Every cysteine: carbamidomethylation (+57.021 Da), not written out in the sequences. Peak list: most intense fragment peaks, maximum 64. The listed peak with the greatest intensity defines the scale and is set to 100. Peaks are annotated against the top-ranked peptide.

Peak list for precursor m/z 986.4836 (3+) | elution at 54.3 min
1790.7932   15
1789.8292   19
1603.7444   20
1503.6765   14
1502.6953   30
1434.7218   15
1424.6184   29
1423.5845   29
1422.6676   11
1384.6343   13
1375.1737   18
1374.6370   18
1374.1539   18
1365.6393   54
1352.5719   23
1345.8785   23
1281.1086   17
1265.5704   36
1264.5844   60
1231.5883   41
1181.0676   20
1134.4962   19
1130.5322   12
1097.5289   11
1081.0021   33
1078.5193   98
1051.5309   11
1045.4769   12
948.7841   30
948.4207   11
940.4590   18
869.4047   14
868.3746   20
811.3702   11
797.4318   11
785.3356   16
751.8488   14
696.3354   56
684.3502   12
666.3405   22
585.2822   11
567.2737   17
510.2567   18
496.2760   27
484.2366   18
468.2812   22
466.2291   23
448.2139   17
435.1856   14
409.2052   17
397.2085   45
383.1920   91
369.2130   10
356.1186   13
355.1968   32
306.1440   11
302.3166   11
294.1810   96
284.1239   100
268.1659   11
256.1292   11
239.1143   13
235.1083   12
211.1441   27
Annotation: y2 294.1810, y3 409.2052, y4 510.2567, y5 696.3354, y6 811.3702, y7 868.3746, y9 1078.5193, y11 1264.5844, y12 1365.6393, y13 1502.6953, y13++ 751.8488, y14 1603.7444, y15 1789.8292, y18++ 1045.4769, y19++ 1081.0021, y20++ 1130.5322, y21++ 1181.0676, y22++ 1231.5883, y23++ 1281.1086, y25++ 1374.1539, y26++ 1422.6676, y26+++ 948.7841, b2 211.1441, b3 268.1659, b4 397.2085, b5 496.2760, b8 797.4318, b18++ 940.4590, b11-H2O 1051.5309, a4 369.2130, a5 468.2812, internal TH 239.1143, internal PGE 284.1239, internal PGEV 383.1920, internal PGEVT 484.2366
Best candidate: IPGEVTTVANSVWTHTGEPLGDWTDFK
Match probability: 99%
Chemical formula: C134H197N33O43 | Error: +1.6 ppm | Backbone bonds with an ion: 21 of 26 | Neutral mass: 2956.429 Da | Residues whose order the peaks leave open: N10-V12, G17-E18, P19-L20, F26-K27

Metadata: In terms of species, the sample is from Giardia duodenalis assemblage B. Experimental condition: strain: WBC6; material: trophozoites; genotype: wild type (untransfected); medium: modified TYI-S-33. Peptides were produced with trypsin as the protease. The fragmentation method was HCD, and the measurements were made on Q Exactive HF.